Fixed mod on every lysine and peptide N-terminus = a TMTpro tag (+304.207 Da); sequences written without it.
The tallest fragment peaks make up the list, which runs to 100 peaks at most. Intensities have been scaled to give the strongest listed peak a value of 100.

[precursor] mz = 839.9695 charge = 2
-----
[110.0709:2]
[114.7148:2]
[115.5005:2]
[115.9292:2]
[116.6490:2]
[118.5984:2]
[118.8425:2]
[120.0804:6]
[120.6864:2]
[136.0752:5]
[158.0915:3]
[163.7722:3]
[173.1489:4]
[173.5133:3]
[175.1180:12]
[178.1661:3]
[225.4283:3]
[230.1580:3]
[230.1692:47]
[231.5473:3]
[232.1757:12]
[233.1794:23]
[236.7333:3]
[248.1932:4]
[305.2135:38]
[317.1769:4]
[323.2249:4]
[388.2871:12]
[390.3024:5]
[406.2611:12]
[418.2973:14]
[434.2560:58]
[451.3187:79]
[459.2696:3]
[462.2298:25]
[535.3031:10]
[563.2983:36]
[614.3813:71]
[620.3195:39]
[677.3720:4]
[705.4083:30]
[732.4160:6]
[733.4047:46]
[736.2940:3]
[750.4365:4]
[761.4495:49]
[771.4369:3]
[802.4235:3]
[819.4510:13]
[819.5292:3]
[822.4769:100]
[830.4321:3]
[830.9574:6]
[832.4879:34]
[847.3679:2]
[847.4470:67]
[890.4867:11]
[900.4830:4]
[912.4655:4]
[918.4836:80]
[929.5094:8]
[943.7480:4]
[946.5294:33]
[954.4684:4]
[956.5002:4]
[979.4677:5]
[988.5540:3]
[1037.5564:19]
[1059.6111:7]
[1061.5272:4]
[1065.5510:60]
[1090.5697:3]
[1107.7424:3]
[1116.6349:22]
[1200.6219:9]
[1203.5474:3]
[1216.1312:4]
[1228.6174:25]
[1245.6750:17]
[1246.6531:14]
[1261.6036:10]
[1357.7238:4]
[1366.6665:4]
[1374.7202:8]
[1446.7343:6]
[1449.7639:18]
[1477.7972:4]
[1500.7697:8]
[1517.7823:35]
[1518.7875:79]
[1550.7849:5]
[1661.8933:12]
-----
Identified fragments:
451.3187: y1 +K
614.3813: y2 +Y
761.4495: y3 +F
832.4879: y4 +A
946.5294: y5 +N
1059.6111: y6 +L
1116.6349: y7 +G
1245.6750: y8 +E
434.2560: b1 +E
563.2983: b2 +E
620.3195: b3 +G
733.4047: b4 +L
847.4470: b5 +N
918.4836: b6 +A
1065.5510: b7 +F
1228.6174: b8 +Y
929.5094: y5-NH3
406.2611: a1
535.3031: a2
705.4083: a4
819.4510: a5
890.4867: a6
1037.5564: a7
1200.6219: a8
830.9574: precursor-H2O(2+)
120.0804: imm F
136.0752: imm Y
305.2135: tag ion
Potential peptides: {"EEGLNAFYK": 0.99}
Modifications: only the fixed ones
Formula: C65[13C]14H121N13[15N]4O22
Mass error: +1.3 ppm
Cleavages seen: 8 of 8
Precursor neutral mass: 1677.924 Da
Stretches of unproven order: none

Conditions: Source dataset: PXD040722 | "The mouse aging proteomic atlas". Sample source (organism): Mus musculus. Conditions of this sample: strain: C57BL/6J; genotype: wild type; mixed in run: ages 6, 15, 24 and 30 months. Cleaved with trypsin. MS used: Orbitrap Fusion Lumos.